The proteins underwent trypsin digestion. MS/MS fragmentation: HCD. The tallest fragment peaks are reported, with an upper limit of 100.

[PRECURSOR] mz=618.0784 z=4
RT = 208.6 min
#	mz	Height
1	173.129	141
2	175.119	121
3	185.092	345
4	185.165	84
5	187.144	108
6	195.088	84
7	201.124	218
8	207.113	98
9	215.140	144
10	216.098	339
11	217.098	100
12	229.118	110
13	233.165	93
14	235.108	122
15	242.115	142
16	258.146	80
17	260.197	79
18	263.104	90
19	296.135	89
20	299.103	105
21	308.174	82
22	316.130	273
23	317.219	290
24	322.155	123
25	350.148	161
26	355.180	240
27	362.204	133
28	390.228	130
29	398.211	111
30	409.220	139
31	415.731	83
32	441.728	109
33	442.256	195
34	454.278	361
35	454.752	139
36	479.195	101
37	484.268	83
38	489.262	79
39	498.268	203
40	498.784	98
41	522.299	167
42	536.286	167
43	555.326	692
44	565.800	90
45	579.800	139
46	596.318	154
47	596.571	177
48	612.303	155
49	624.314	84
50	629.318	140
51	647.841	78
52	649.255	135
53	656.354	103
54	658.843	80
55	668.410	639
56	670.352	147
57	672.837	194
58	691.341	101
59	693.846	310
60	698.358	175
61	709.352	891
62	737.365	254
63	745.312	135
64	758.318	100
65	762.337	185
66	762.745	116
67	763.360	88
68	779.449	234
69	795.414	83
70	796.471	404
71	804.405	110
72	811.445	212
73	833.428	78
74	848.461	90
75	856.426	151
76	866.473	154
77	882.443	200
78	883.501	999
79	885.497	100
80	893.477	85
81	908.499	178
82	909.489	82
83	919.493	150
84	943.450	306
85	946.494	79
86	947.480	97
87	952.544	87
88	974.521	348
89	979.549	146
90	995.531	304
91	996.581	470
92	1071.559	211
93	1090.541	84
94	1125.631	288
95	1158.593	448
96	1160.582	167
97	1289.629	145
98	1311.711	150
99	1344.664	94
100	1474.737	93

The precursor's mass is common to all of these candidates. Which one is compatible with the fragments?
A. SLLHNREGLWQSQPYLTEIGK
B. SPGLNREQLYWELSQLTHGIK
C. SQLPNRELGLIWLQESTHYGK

Choice B, SPGLNREQLYWELSQLTHGIK. The b and y ion matches total 2 for A, 23 for B and 3 for C.

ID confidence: near certain
Fragment matches:
mz,ion
260.197,y2
317.219,y3
454.278,y4
555.326,y5
668.410,y6
796.471,y7
883.501,y8
442.256,y8++
996.581,y9
1125.631,y10
1311.711,y11
656.354,y11++
596.318,y20++++
185.092,b2
242.115,b3
882.443,b8
441.728,b8++
995.531,b9
498.268,b9++
1158.593,b10
579.800,b10++
1344.664,b11
672.837,b11++
737.365,b12++
779.449,y7-NH3
390.228,y7-NH3++
866.473,y8-NH3
979.549,y9-NH3
647.841,y11-NH3++
489.262,b9-H2O++
173.129,LS-CO internal
187.144,LT-CO internal
195.088,HG internal
201.124,LS internal
215.140,LT internal
216.098,SQ internal
296.135,THG internal
308.174,HGI internal
316.130,WE internal
322.155,YW-CO internal
350.148,YW internal
409.220,LTHG internal
479.195,YWE internal
596.571,y20++++ iso1